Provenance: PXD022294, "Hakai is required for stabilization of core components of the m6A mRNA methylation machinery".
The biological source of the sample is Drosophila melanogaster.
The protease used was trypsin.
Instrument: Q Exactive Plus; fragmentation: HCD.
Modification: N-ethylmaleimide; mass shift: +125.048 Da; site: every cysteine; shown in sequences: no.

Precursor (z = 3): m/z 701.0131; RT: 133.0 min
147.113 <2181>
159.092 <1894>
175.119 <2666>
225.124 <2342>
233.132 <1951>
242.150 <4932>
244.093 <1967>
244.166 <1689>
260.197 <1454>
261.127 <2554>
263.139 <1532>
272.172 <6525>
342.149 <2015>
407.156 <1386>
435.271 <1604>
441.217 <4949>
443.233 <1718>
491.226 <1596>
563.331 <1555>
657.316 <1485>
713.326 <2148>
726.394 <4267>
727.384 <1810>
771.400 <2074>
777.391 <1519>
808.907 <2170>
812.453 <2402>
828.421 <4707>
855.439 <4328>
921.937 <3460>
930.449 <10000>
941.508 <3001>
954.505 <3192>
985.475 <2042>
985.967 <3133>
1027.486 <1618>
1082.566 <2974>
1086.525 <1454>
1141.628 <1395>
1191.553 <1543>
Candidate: LQNEYNEKQVEYQLFR
Confidence: 0.99
PTMs: none
Elemental formula: C94H141N25O30
Theoretical neutral mass: 2100.0276 Da
Precursor error: -4.8 ppm
Matched intensity: 49%
Source protein: Structural maintenance of chromosomes protein (SMC1, Q9VCD8)
Position in protein: 235-250
Taxon: Drosophila melanogaster
Order taken from the database: L1-Q2, N3-E4, Y5-K8, L14-F15
Fragment annotation: 175.119: y1, 435.271: y3, 563.331: y4, 726.394: y5, 855.439: y6, 954.505: y7, 1082.566: y8, 808.907: y12²⁺, 930.449: y14²⁺, 242.150: b2, 921.937: y14-NH3²⁺, 985.475: y15-H2O²⁺, 985.967: y15-NH3²⁺, 225.124: b2-NH3, 244.093: NE internal, 407.156: NEY internal
Probable second peptide in the scan: M(+15.99)LTVLGPISSDPR (2+, m/z 701.37): 261.127: b2, 272.172: y2, 771.400: y7, 828.421: y8, 941.508: y9, 1141.628: y11